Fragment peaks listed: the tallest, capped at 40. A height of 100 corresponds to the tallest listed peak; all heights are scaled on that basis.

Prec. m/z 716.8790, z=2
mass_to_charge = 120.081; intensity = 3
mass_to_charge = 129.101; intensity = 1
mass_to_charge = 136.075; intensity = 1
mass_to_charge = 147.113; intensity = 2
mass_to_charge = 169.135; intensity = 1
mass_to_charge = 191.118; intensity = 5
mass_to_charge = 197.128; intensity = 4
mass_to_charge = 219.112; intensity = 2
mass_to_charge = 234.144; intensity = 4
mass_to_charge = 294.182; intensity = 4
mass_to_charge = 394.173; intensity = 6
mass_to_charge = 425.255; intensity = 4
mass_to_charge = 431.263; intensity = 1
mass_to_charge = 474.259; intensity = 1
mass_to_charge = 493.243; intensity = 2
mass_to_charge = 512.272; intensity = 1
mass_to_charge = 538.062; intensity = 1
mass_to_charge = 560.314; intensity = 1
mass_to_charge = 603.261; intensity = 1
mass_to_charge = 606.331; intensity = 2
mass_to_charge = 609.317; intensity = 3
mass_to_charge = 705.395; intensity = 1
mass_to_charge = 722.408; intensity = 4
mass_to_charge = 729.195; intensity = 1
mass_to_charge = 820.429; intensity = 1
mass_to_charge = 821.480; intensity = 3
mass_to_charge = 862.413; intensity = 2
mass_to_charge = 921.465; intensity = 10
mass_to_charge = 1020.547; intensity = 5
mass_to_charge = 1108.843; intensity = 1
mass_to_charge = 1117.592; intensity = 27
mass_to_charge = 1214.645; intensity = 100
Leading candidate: AFPPVTDVIVC(+57.02)SK [99%]
Molecular formula: C65H105N15O19S | Monoisotopic mass: 1431.7432 Da | Explained intensity: 88% | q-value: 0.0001 | Source protein: Multivesicular body subunit 12A (LOC113494603, A0A7E5VKJ1) | Protein positions: 116-128
Fragment annotation: 120.081 (F immonium); 129.101 (y_1-H2O); 147.113 (y_1); 169.135 (internal-PV-CO); 191.118 (a_2); 197.128 (internal-PV); 219.112 (b_2); 234.144 (y_2); 294.182 (internal-PPV); 394.173 (y_3); 493.243 (y_4); 512.272 (internal-PVTDV); 606.331 (y_5); 705.395 (y_6); 820.429 (y_7); 921.465 (y_8); 1020.547 (y_9); 1117.592 (y_10); 1214.645 (y_11)

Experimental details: The study's record names Spodoptera frugiperda and Trichoplusia ni. The sample: strain: High Five; material: cells; extract: tryptic peptides, high pH reversed-phase prefractionated; method: MaxQuant Andromeda peak list, HCD FTMS. Protein cleavage by trypsin. Where isotope peaks gave a fragment's charge, it was converted to its singly charged m/z.